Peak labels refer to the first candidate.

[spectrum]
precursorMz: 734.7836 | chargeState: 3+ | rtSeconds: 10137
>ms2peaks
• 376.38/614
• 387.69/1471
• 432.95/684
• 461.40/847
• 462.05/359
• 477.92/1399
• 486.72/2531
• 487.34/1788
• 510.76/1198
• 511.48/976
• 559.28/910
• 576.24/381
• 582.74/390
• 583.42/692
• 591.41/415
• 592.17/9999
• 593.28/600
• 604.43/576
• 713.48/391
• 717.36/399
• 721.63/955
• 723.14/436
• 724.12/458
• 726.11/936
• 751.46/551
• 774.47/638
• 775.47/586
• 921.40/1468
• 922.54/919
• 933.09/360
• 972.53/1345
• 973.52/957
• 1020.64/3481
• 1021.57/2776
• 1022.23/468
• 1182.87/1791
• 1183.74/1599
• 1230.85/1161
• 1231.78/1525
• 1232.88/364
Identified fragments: 592.17 = y9²⁺, 1020.64 = b7, 1021.57 = b7+i, 486.72 = y7²⁺, 1182.87 = y9, 1183.74 = y9+i, 387.69 = y5²⁺, 921.40 = b6, 972.53 = y7, 1230.85 = b9, 973.52 = y7+i, 922.54 = b6+i, 559.28 = b8²⁺ or y3-NH3, 461.40 = b6²⁺, 774.47 = y5, 376.38 = y1, 604.43 = b3, 751.46 = b4
Top hit: (+229.16)-VFQFLGVPLPTPTSLK(+229.16)
How sure: very strong
PTMs: a TMT 6/10/11-plex tag on the N-terminus and a TMT 6/10/11-plex tag on K16
Calculated mass: 2201.3230 Da
Precursor mass error: +2.7 ppm
Bonds covered: 7 of 15
Protein: Uncharacterized protein (PAPYR_1191, A0ABQ8USD1)
Location: 749-764
Species: Paratrimastix pyriformis
Precursor neutral mass: 2201.329 Da
Order not shown by the fragments: V1-Q3, L5-G6, P8-L9, P10-T11, P12-L15

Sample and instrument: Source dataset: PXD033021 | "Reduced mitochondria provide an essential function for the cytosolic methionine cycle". The material is from Paratrimastix pyriformis. The sample: material: cells; tmt channels: differential centrifugation subcellular fractions (LOPIT). For digestion, trypsin was used. Fragment spectra were generated by CID and measured on Orbitrap Fusion. Fragment tolerance: 0.5 m/z.